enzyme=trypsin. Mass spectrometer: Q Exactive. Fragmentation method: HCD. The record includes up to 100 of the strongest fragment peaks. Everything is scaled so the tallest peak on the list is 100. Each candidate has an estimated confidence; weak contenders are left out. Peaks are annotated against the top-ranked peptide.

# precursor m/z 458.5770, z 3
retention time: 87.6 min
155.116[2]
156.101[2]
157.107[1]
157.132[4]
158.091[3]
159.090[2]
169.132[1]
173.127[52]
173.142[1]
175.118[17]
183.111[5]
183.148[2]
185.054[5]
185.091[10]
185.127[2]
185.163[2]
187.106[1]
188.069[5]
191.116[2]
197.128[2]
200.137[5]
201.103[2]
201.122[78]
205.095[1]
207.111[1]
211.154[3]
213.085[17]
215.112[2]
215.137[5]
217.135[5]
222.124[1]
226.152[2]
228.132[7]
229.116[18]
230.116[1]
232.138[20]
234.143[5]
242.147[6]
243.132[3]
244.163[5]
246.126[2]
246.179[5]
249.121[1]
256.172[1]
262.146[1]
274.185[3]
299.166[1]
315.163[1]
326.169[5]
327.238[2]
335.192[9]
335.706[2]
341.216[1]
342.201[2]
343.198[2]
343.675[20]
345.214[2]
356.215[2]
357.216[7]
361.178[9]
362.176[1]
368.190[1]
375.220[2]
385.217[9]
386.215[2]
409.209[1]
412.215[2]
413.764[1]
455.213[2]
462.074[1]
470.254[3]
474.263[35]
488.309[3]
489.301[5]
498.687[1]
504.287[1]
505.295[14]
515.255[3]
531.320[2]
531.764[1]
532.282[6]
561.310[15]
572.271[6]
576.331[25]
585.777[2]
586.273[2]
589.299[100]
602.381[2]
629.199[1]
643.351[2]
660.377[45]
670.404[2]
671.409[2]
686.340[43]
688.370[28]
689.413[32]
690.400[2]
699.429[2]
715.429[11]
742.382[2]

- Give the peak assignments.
  589.299 (b5) | 660.377 (a6) | 686.340 (y6) | 474.263 (y4) | 688.370 (b6) | 232.138 (y2) | 343.675 (y6 2+) | 175.118 (y1) | 561.310 (a5) | 385.217 (b3) | 361.178 (y3) | 357.216 (a3) | 572.271 (y5-NH3) | 532.282 (b4) | 326.169 (int PDL) | 515.255 (b4-NH3) | 158.091 (y1-NH3) | 215.112 (y2-NH3) | 157.107 (y1-H2O) | 504.287 (a4) | 368.190 (b3-NH3) | 256.172 (b2)

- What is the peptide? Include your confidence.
  RVEFGVPDLEGR
Confidence: 0.99
Other candidates: n/a

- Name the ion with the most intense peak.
  For m/z 589.299, the assignment is b5: the first 5 residues (RVEFG), charge 1+.

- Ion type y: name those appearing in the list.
  y1, y2, y3, y4 and y6.